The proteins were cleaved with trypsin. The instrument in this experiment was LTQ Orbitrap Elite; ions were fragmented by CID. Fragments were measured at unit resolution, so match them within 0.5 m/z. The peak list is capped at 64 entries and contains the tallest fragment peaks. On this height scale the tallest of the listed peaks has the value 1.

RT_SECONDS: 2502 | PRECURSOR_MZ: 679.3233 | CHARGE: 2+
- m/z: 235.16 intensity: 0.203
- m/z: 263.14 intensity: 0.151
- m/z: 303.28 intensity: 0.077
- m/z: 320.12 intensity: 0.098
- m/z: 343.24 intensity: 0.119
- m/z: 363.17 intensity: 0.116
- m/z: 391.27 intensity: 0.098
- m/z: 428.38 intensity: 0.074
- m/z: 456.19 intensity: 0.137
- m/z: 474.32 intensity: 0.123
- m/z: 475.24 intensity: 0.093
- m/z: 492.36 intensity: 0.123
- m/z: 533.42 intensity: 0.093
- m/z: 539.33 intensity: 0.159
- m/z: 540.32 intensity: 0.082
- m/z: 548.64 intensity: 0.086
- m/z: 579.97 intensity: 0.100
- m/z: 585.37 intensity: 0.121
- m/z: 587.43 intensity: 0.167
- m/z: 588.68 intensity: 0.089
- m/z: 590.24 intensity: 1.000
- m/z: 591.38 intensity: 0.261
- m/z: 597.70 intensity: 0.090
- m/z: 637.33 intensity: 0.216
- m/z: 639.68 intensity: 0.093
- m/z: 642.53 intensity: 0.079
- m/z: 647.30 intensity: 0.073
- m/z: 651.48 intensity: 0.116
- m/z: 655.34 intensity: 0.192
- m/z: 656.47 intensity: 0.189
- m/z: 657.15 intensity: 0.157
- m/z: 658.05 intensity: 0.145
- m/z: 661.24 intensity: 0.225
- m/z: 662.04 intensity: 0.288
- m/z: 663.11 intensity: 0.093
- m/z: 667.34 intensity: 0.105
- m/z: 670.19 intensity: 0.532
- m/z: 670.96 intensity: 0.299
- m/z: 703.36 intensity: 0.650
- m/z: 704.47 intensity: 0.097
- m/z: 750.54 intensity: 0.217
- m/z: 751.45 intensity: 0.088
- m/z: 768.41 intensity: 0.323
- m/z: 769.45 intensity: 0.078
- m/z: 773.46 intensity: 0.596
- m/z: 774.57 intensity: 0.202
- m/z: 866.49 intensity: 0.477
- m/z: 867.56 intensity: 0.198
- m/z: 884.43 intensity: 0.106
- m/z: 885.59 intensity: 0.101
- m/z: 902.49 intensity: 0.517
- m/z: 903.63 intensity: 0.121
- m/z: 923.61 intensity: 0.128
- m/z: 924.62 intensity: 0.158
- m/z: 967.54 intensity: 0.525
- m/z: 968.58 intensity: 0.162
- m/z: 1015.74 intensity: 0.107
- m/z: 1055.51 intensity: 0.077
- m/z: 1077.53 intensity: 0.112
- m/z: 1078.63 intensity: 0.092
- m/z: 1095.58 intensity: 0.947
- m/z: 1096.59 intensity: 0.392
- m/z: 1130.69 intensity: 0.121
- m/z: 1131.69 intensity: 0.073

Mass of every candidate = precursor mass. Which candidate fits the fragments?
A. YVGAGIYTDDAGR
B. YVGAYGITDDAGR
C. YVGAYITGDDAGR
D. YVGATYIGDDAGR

D, peptide YVGATYIGDDAGR. b and y ions matched: 11 for A, 10 for B, 13 for C and 16 for D.

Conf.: 99%
Identified fragments: a2 235.16 | b2 263.14 | y3 303.28 | b3 320.12 | a4 363.17 | b4 391.27 | b5-H2O 474.32 | b5 492.36 | y6 590.24 | y6 M+1 591.38 | b6-H2O 637.33 | b6 655.34 | p-H2O^2 670.19 | y7 703.36 | y7 M+1 704.47 | b7 768.41 | b7 M+1 769.45 | y8 866.49 | y8 M+1 867.56 | y9 967.54 | y9 M+1 968.58 | b10 1055.51 | y11-H2O 1077.53 | y11-H2O M+1 1078.63 | y11 1095.58 | y11 M+1 1096.59